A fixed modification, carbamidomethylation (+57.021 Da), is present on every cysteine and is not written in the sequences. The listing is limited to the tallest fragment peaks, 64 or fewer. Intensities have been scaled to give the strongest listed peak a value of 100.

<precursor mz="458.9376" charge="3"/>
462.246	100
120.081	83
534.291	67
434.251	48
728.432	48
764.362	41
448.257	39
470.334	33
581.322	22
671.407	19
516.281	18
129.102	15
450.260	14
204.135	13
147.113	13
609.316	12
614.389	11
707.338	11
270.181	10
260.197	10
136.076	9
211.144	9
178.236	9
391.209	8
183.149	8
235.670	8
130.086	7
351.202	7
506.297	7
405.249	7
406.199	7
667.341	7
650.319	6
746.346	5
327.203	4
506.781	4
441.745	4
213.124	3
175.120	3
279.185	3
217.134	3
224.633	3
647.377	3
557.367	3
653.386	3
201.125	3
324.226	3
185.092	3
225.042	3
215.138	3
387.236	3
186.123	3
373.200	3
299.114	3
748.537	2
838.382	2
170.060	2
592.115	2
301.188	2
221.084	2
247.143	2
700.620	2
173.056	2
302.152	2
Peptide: KYLEIGGGSPILK, probability 0.99
Theoretical neutral mass: 1373.7919 Da
Precursor mass error: -0.6 ppm
Explained intensity: 38%
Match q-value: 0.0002
Species: Trichoplusia ni
Ion assignments:
  129.102 y1-H2O
  130.086 y1-NH3
  136.076 immonium Y
  147.113 y1
  235.670 y4^2+
  260.197 y2
  270.181 y5-H2O^2+
  279.185 y5^2+
  324.226 internal PIL
  327.203 y7-H2O^2+
  387.236 b3-H2O
  405.249 b3
  406.199 internal YLE
  470.334 y4
  506.297 a4
  516.281 b4-H2O
  534.291 b4
  557.367 y5
  614.389 y6
  647.377 b5
  671.407 y7
  728.432 y8

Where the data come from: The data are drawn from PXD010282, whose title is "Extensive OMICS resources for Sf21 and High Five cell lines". Organisms in this study: Spodoptera frugiperda and Trichoplusia ni. Proteolysis: trypsin. Peaks come from MaxQuant's processed lists, in which most multiply charged fragments are given as 1+.